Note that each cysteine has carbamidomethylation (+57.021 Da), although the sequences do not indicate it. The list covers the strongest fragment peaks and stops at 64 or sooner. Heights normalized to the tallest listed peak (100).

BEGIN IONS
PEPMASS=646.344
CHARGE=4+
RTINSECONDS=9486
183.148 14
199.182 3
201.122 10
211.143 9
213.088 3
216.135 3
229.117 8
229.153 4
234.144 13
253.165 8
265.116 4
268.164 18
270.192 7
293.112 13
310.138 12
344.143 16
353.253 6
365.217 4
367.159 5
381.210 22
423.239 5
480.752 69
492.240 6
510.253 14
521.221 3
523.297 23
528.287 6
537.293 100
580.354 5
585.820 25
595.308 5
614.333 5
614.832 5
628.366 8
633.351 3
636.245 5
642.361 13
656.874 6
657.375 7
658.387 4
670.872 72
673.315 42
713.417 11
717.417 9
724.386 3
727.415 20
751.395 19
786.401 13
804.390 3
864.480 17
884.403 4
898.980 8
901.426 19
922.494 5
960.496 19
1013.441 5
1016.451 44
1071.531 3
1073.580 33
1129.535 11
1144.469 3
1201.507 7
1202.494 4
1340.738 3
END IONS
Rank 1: IRPGGVHQDLPLGLLDDIYEFSK (confidence 99%)
Bonds covered: 17 of 22; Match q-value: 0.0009; Source protein: NADH dehydrogenase [ubiquinone] iron-sulfur protein 2, mitochondrial (Ndufs2, Q91WD5); Position in protein: 227-249
Labelled peaks: 183.15 = int(LP-CO), 201.12 = int(DL-CO), 211.14 = int(LP), 216.14 = y2-H2O+, 229.12 = int(DL), 234.14 = y2+, 253.17 = b2-NH3+, 265.12 = int(YE-CO), 268.16 = int(PLG), 270.19 = b2+, 293.11 = int(YE), 344.14 = int(LDD), 381.21 = y3+, 423.24 = b8++, 480.75 = b9++, 492.24 = y4-H2O+, 510.25 = y4+, 521.22 = int(DIYE), 528.29 = b10-H2O++, 537.29 = b10++, 580.35 = b6+, 585.82 = b11++, 633.35 = b12-H2O++, 642.36 = b12++, 670.87 = b13++, 673.32 = y5+, 717.42 = b7+, 727.42 = b14++, 786.40 = y6+, 884.40 = y7-NH3+, 898.98 = b17++, 901.43 = y7+, 960.50 = b9+, 1016.45 = y8+, 1071.53 = y19-NH3++, 1073.58 = b10+, 1129.54 = y9+, 1340.74 = b13+

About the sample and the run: The biological source of the sample is Mus musculus. Sample details: genotype: wild type. Proteolysis was carried out with trypsin. Data were collected with HCD fragmentation on Q Exactive Plus.